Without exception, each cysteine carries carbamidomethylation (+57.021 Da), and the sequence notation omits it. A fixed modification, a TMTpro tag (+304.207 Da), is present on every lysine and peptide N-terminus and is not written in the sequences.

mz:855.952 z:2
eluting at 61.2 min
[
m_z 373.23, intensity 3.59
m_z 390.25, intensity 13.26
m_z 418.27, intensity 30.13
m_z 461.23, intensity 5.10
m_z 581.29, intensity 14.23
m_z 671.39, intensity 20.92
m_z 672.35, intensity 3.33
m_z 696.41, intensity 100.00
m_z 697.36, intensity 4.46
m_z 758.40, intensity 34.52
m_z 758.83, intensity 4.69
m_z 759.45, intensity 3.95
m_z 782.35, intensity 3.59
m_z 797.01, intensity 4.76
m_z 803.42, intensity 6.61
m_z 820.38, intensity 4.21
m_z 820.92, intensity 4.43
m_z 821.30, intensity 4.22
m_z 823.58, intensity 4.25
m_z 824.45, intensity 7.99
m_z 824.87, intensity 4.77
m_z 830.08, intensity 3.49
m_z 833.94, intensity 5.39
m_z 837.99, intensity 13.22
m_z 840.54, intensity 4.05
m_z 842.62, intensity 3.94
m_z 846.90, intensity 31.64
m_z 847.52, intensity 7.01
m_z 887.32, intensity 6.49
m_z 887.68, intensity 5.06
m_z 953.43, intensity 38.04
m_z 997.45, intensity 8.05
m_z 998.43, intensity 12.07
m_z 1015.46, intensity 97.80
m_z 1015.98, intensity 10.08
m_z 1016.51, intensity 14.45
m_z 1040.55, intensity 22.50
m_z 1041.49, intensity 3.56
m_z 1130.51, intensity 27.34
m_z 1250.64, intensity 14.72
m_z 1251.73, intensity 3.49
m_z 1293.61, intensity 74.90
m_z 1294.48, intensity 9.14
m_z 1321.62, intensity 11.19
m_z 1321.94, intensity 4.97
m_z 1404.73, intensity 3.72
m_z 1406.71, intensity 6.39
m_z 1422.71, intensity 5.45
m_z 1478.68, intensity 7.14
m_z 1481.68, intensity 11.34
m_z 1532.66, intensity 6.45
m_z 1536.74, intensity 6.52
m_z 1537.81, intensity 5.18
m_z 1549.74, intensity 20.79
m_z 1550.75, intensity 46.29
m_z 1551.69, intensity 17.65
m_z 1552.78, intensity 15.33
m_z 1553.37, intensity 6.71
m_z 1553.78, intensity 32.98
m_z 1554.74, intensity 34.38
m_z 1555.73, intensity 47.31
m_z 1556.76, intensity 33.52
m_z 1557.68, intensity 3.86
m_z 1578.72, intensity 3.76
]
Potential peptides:
- LYDQESPIATGGR (firm, 99%)
Backbone bonds with an ion: 10 of 12; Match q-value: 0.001; Protein: Acyl-CoA thioesterase 2 (KY5_0530, A0A291Q216); Position in protein: 249-261; Organism: Streptomyces formicae; Order not fixed by the main ion series: P7-I8
Peak labels: 461.23 (y5); 671.39 (y7); 758.40 (y8); 887.32 (y9); 1015.46 (y10); 1130.51 (y11); 1293.61 (y12); 418.27 (b1); 581.29 (b2); 696.41 (b3); 824.45 (b4); 953.43 (b5); 1040.55 (b6); 1250.64 (b8); 1321.62 (b9); 1422.71 (b10); 1536.74 (b12); 373.23 (y4-NH3); 997.45 (y10-H2O); 998.43 (y10-NH3); 1404.73 (b10-H2O); 390.25 (a1 or y4); 846.90 (precursor-H2O^2+); 672.35 (y7 isotope); 697.36 (b3 isotope); 1041.49 (b6 isotope); 1251.73 (b8 isotope); 1294.48 (y12 isotope); 1537.81 (b12 isotope)

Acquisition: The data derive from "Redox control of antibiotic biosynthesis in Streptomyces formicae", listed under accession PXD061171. Species sampled: Streptomyces formicae. Recorded for this sample: material: whole-cell biomass; medium: SFM agar; time: 5 days growth. Digestion of the proteins employed trypsin. Tandem mass spectra were obtained on Orbitrap Eclipse by means of CID fragmentation. The fragment scans are low resolution (about ±0.5 m/z).